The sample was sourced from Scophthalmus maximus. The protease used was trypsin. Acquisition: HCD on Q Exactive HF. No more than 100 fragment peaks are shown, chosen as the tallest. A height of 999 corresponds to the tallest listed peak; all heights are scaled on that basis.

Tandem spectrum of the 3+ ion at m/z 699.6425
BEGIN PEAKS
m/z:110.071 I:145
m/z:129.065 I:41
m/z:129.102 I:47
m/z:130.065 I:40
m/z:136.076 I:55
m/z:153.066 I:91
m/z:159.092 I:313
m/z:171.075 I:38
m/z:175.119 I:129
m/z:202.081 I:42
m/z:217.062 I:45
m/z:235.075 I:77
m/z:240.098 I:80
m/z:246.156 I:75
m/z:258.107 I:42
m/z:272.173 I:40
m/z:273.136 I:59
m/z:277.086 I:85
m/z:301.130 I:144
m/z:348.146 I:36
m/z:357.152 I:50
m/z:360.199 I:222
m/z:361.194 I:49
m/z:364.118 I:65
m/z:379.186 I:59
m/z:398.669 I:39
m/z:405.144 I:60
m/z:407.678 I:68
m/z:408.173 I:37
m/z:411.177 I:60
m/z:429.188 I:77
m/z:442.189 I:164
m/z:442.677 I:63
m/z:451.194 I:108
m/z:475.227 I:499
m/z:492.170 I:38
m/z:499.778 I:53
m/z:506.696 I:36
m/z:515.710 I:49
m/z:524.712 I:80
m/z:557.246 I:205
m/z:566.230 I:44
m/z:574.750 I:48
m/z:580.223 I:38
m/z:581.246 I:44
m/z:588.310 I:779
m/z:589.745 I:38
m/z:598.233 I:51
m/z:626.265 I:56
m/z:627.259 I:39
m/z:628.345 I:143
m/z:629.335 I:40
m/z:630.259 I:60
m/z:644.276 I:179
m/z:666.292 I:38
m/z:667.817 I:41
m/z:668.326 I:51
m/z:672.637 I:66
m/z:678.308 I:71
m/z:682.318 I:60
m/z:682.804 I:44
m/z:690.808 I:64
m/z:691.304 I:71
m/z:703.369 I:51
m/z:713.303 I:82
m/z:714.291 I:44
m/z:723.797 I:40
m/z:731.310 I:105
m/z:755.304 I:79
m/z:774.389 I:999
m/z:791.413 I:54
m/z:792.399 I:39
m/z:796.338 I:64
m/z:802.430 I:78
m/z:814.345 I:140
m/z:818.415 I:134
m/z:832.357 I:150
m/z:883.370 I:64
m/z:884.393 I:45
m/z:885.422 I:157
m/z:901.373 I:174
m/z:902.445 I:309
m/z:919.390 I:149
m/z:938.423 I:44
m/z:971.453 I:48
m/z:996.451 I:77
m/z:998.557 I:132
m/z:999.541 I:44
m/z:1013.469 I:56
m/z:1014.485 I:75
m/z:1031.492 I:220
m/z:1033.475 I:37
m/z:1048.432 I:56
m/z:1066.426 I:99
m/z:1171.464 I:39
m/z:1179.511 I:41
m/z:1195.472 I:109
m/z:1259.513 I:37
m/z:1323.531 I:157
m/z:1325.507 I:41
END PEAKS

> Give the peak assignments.
175.12 is y1, 246.16 is y2, 360.20 is y3, 475.23 is y4, 588.31 is y5, 774.39 is y6, 902.45 is y7, 1031.49 is y8, 301.13 is b2, 429.19 is b3, 557.25 is b4, 644.28 is b5, 731.31 is b6, 832.36 is b7, 919.39 is b8, 1066.43 is b9, 1195.47 is b10, 598.23 is b10 2+, 1323.53 is b11, 755.30 is b12 2+, 379.19 is y6-NH3 2+, 885.42 is y7-NH3, 411.18 is b3-H2O, 626.27 is b5-H2O, 713.30 is b6-H2O, 357.15 is b6-H2O 2+, 814.35 is b7-H2O, 407.68 is b7-H2O 2+, 408.17 is b7-NH3 2+, 901.37 is b8-H2O, 451.19 is b8-H2O 2+, 524.71 is b9-H2O 2+, 273.14 is a2, 678.31 is p-CH4SO 3+, 217.06 is int(SM(+15.99)-H2O), 235.08 is int(SM(+15.99)), 240.10 is int(EQ-H2O), 258.11 is int(EQ), 277.09 is int(M(+15.99)E), 364.12 is int(SM(+15.99)E), 405.14 is int(M(+15.99)EQ), 110.07 is Imm-H, 136.08 is Imm-Y, 159.09 is Imm-W

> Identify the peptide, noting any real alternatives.
HYQQSSTSM(+15.99)EQWIDNAR
P(correct): 99%

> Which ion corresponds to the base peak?
m/z 774.389, ion y6, the last 6 residues (WIDNAR), charge 1+.

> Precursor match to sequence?
The deviation from the calculated m/z of 699.6412 is +1.9 ppm.

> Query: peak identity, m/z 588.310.
m/z 588.310 is assigned as y5, that is, the last 5 residues (IDNAR), charge 1+.

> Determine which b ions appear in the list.
b2, b3, b4, b5, b6, b7, b8, b9, b10, b11 and b12.